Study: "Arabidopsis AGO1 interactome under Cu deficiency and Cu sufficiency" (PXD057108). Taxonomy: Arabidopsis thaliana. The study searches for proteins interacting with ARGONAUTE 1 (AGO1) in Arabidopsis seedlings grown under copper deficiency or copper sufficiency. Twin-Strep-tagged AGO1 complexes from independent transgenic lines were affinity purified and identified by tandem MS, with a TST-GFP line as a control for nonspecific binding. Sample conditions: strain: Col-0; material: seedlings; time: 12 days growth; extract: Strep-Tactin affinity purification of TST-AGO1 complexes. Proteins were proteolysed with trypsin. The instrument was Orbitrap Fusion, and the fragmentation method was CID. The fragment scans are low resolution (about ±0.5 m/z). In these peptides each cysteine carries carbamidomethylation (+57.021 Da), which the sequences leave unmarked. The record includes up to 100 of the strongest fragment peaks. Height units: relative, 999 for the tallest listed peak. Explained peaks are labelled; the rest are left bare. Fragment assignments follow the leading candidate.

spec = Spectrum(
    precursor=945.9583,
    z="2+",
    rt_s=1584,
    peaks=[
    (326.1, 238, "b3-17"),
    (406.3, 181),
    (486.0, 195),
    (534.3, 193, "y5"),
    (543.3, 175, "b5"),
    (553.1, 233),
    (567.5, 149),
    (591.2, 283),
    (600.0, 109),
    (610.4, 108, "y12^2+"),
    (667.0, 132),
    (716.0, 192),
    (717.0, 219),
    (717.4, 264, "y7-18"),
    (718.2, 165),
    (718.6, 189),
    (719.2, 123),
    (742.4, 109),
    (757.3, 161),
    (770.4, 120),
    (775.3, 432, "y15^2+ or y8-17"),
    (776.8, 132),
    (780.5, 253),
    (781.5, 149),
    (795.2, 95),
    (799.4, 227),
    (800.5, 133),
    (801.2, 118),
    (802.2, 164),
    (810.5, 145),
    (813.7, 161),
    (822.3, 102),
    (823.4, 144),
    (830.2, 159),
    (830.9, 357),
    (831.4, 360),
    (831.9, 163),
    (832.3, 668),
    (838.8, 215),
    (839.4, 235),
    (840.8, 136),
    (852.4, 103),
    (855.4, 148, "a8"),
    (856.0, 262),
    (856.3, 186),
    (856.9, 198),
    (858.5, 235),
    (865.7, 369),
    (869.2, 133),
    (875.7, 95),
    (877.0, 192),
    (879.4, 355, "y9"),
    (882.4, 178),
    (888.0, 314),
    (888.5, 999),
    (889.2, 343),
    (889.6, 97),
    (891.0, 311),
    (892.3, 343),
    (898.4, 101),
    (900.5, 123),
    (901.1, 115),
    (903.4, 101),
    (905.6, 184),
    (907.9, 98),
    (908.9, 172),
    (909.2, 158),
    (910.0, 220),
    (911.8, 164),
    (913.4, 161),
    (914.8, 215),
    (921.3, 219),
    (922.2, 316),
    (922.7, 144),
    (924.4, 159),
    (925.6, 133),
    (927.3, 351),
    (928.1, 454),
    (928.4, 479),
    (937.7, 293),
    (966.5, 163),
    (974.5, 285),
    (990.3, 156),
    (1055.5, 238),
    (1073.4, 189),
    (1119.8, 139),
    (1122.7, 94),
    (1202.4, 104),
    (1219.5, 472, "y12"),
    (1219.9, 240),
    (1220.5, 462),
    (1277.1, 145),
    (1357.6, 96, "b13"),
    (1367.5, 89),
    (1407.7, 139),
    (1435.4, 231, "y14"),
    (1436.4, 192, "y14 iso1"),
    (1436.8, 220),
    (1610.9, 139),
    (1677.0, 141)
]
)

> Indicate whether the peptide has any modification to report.
No, none.

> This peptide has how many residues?
18 residues long.

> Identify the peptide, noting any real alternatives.
* ITQISEPNESGNSDSGKK	near certain

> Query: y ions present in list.
y5, y9, y12 and y14.

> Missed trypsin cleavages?
After K17; 1 in total.